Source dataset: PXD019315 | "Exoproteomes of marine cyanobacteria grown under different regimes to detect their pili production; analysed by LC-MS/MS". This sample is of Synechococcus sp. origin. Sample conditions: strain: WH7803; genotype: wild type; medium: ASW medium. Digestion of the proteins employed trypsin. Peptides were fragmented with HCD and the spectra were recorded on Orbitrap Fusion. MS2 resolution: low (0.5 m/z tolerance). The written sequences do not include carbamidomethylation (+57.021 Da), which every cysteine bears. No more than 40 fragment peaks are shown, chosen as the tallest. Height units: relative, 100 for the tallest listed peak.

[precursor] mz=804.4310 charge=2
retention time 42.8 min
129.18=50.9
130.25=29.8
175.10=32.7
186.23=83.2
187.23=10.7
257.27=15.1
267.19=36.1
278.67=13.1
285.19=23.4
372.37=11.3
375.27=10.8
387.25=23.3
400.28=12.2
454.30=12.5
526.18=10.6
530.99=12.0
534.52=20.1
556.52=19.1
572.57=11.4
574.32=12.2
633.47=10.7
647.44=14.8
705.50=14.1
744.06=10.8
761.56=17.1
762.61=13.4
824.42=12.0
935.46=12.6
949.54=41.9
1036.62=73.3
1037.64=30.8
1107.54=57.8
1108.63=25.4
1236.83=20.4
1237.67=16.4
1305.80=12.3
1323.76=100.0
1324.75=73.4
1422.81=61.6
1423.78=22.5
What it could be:
1. GKVSEASGMNLFIVR (firm)
Modified residues: none
Formula: C70H118N20O21S
Bond coverage: 11 of 14
From protein: Branched-chain-amino-acid aminotransferase (ilvE, A0A2P7EET5)
Location: 186-200
Observed mass: 1606.847 Da
Peak identities: 175.10 -> y1; 186.23 -> b2; 257.27 -> a3; 267.19 -> b3-H2O; 285.19 -> b3; 372.37 -> b4; 387.25 -> y3; 534.52 -> y4; 572.57 -> b6; 647.44 -> y5; 761.56 -> y6; 949.54 -> y8; 1036.62 -> y9; 1037.64 -> y9 iso1; 1107.54 -> y10; 1108.63 -> y10 iso1; 1236.83 -> y11; 1237.67 -> y11 iso1; 1305.80 -> y12-H2O; 1323.76 -> y12; 1324.75 -> y12 iso1; 1422.81 -> y13; 1423.78 -> y13 iso1